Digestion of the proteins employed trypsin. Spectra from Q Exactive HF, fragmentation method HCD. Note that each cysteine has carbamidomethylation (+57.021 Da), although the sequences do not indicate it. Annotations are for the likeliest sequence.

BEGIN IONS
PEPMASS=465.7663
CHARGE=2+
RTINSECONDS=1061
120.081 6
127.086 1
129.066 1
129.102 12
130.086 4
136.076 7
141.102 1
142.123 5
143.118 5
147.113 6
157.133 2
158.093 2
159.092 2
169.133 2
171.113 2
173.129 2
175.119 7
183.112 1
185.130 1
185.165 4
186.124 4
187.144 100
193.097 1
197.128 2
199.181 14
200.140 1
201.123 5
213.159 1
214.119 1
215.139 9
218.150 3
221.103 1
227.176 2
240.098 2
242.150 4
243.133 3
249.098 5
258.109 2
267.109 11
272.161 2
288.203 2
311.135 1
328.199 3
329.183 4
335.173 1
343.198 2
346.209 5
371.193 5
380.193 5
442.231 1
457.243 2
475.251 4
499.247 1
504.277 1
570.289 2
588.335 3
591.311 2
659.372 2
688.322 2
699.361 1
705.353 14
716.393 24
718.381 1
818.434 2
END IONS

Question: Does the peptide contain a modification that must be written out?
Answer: No modification to report.

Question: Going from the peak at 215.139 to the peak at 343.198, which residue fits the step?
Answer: The distance between the peaks is 128.059, which fits the residue mass of glutamine (Q), 128.059.

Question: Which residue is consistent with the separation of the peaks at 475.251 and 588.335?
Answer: A difference of 113.084 is observed; it matches leucine or isoleucine (L/I), residue mass 113.084.

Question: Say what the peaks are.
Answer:
- 129.10: y1-18
- 130.09: y1-17
- 147.11: y1
- 187.14: a2
- 197.13: b2-18
- 200.14: y2-18
- 201.12: y2-17
- 215.14: b2
- 218.15: y2
- 240.10: EQ-18 internal
- 242.15: LQ internal
- 243.13: LE internal
- 258.11: EQ internal
- 328.20: y3-18
- 329.18: y3-17
- 343.20: b3
- 346.21: y3
- 371.19: QLE internal
- 442.23: LEQA internal
- 457.24: y4-18
- 475.25: y4
- 499.25: QLEQ internal
- 588.34: y5
- 699.36: y6-17
- 716.39: y6

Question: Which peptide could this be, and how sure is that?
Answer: TLQLEQAK - 99%